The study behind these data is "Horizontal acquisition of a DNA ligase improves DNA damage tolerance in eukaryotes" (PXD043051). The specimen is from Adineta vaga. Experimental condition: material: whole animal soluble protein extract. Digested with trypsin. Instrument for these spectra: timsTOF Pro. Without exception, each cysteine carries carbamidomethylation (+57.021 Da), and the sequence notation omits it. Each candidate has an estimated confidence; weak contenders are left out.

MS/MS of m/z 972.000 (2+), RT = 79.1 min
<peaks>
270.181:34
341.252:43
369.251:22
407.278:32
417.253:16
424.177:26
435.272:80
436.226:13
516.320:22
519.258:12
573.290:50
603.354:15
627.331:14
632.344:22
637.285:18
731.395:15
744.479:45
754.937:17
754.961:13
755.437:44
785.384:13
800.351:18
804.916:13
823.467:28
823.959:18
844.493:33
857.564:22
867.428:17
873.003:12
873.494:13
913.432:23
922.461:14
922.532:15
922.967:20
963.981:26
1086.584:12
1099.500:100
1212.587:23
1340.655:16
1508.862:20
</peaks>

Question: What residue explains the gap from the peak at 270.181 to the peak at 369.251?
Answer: A gap of 99.070 fits valine (V), residue mass 99.068.

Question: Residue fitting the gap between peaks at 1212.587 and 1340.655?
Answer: Gap: 128.068 | Match: glutamine (Q) | Residue mass: 128.059

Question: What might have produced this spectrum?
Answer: VLGVFSQIGELYNVHHM
Match probability: 0.99
Other candidates: none found

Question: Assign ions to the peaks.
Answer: 1099.50 [y_9]; 341.25 [a_4]; 270.18 [b_3]; 844.49 [b_8]; 424.18 [y_3]; 913.43 [y_7]; 1212.59 [y_10]; 516.32 [b_5]; 369.25 [b_4]; 922.97 [y_16^2 isotope]; 800.35 [y_6]; 637.29 [y_5]; 1340.66 [y_11]; 417.25 [int(LGVF)]; 603.35 [b_6]; 922.46 [y_16^2]

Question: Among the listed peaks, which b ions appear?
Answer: b3, b4, b5, b6 and b8.

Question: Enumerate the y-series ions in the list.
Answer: y3, y5, y6, y7, y9, y10, y11 and y16.

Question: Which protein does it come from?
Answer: 6-phosphofructokinase (XAT740_LOCUS45604, A0A815ZF07, Adineta ricciae), residues 202 to 218 (other genes whose proteins hold it: 10).